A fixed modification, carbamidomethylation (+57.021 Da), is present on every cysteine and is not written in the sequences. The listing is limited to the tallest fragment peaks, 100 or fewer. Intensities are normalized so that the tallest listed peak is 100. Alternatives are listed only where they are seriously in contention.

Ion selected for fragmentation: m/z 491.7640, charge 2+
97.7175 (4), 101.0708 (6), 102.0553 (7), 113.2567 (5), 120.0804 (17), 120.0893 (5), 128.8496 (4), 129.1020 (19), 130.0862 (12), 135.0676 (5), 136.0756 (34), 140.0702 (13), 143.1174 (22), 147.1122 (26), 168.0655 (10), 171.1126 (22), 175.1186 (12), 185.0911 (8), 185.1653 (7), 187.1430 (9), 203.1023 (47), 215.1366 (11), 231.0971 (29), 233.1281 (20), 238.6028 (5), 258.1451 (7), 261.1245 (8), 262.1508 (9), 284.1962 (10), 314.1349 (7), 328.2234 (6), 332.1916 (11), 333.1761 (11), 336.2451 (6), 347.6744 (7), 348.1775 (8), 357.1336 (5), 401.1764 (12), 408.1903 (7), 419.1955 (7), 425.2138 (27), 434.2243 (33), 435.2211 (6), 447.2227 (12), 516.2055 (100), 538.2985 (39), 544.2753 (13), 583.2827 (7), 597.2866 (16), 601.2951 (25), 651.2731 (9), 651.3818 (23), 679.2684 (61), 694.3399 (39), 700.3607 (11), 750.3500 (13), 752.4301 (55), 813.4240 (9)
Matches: {"TETIIYSR": "confident"}
Mass error: +0.3 ppm
Bonds covered: 6 of 7
Species: Homo sapiens
Neutral mass: 981.513 Da
Annotated peaks:
- immonium E, 102.0553
- immonium Y, 136.0756
- y1, 175.1186
- a2, 203.1023
- b2, 231.0971
- y2, 262.1508
- b3-H2O, 314.1349
- internal-TII, 328.2234
- y3-NH3, 408.1903
- y3, 425.2138
- y4, 538.2985
- y5, 651.3818
- y6, 752.4301

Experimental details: Sample organism: Homo sapiens. Sample details: strain: OSU-CLL; material: cells; treatment: alkyne-tagged analog 19; time: 2 h; extract: click-chemistry biotin azide streptavidin pull-down, tryptic digest. The protease here was trypsin. Fragmentation: HCD; instrument: Orbitrap Fusion Lumos.